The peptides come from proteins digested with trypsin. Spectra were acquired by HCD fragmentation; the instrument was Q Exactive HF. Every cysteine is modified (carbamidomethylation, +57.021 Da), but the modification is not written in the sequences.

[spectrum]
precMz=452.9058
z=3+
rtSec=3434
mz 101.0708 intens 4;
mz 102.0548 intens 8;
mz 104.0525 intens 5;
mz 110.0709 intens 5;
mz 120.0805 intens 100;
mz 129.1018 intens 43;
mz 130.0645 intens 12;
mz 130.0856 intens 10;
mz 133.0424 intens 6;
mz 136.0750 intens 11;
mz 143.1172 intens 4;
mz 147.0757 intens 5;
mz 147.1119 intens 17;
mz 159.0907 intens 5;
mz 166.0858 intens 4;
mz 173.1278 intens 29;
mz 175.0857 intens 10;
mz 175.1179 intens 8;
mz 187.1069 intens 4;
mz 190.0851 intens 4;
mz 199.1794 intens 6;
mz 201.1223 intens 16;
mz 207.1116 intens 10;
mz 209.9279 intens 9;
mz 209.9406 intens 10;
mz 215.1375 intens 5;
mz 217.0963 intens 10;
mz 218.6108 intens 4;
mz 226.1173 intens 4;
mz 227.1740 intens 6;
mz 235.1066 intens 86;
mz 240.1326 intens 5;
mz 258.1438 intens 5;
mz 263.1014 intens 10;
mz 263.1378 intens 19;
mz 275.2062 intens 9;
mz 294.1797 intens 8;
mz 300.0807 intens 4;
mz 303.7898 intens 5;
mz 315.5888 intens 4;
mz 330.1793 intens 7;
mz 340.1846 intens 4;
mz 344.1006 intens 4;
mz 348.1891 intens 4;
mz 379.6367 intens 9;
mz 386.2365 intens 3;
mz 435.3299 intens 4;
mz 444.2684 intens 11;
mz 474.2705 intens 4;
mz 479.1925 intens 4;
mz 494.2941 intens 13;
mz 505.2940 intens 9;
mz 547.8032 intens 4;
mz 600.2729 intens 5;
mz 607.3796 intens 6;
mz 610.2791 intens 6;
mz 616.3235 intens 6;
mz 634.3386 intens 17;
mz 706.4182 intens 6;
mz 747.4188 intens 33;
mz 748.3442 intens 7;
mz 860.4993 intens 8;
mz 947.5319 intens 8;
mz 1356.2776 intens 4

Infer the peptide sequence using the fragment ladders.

Charge 3+ and m/z 452.9058 put the neutral mass of the precursor at 1355.696 Da.

Take water plus a proton (19.018) as the start and read the y series from the C-terminus:
y1 147.1119: +128.0941 = K
y2 275.2062: +128.0943 = K
y4 505.2940: +230.0878 = possibly E + T (order not shown)
y5 634.3386: +129.0446 = E
y6 747.4188: +113.0802 = L/I
y7 860.4993: +113.0805 = L/I
y8 947.5319: +87.0326 = S
Remaining mass between the last y ion and MH+: 409.17 = an unread stretch

b-ion ladder, read starting at the N-terminus, from a single proton (1.007):
b2 263.1014: +262.0941 = possibly D + F, or M + M (order not shown)
b? 610.2791: +347.1777 = an unread stretch

Given the precursor mass, the b ion at 263.1014 and the y ion at 947.5319 break bonds that are 147.08 apart: F

These steps get as far as [262.0941 Da]FSLLE[230.0878 Da]KK, leaving the gaps open. Each L may be isoleucine.

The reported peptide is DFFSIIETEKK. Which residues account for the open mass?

262.0941 Da is DF, whose residues add up to 262.095.
230.0878 Da is TE, whose residues add up to 230.090.
Calculated mass 1355.697 Da; observed 1355.696 Da.

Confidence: high, 99%
Fragment ions: 120.0805: immonium F, 235.1066: a2, 129.1018: y1-H2O, 747.4188: y6, 173.1278: int SI-CO, 634.3386: y5, 147.1119: y1, 201.1223: int SI, 263.1014: b2, 130.0856: y1-NH3, 275.2062: y2, 505.2940: y4, 860.4993: y7, 102.0548: immonium E, 947.5319: y8, 330.1793: int FSI-H2O, 616.3235: y5-H2O, 199.1794: int II-CO, 610.2791: b5, 227.1740: int II, 240.1326: int EK-H2O, 258.1438: int EK, 547.8032: y9++, 348.1891: int FSI, 474.2705: y8++, 479.1925: b4-H2O, 386.2365: y3-H2O